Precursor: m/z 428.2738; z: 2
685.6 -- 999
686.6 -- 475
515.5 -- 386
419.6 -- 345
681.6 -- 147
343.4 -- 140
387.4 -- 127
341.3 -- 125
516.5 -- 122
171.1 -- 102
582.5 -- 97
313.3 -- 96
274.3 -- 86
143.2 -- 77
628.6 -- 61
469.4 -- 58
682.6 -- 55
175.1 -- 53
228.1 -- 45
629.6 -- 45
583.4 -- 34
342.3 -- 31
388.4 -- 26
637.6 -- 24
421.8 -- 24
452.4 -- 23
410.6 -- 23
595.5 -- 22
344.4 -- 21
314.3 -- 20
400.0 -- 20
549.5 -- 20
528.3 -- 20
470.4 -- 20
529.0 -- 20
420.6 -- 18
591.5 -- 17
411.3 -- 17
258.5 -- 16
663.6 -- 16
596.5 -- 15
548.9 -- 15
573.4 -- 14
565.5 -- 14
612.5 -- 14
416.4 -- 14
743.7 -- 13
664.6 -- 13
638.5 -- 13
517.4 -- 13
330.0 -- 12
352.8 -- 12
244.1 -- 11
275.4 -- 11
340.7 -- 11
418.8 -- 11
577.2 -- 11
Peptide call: GIGLQLVR, probability 0.65; or GLGLQIVR, probability 0.35
The I/L forms fit the peaks equally well.
Neutral mass: 854.533 Da
Annotation, assuming the first: 175.1 -> y1; 274.3 -> y2; 387.4 -> y3; 515.5 -> y4; 628.6 -> y5; 685.6 -> y6; 343.4 -> y6++; 400.0 -> y7++; 171.1 -> b2; 228.1 -> b3; 341.3 -> b4; 469.4 -> b5; 582.5 -> b6; 681.6 -> b7; 452.4 -> b5-NH3; 143.2 -> a2; 313.3 -> a4; 419.6 -> prec-H2O++; 388.4 -> y3 isotope; 470.4 -> b5 isotope; 516.5 -> y4 isotope; 583.4 -> b6 isotope; 682.6 -> b7 isotope; 686.6 -> y6 isotope

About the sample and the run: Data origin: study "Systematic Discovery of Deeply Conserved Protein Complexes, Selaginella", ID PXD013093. In terms of species, the sample is from Selaginella moellendorffii. Conditions of this sample: run type: fraction series; material: green tissue; extract: native protein extract, size exclusion chromatography; fraction: SEC fraction 23. The peptides result from digestion with trypsin. The measurements were made on Orbitrap Fusion Lumos. MS2 resolution: low (0.5 m/z tolerance).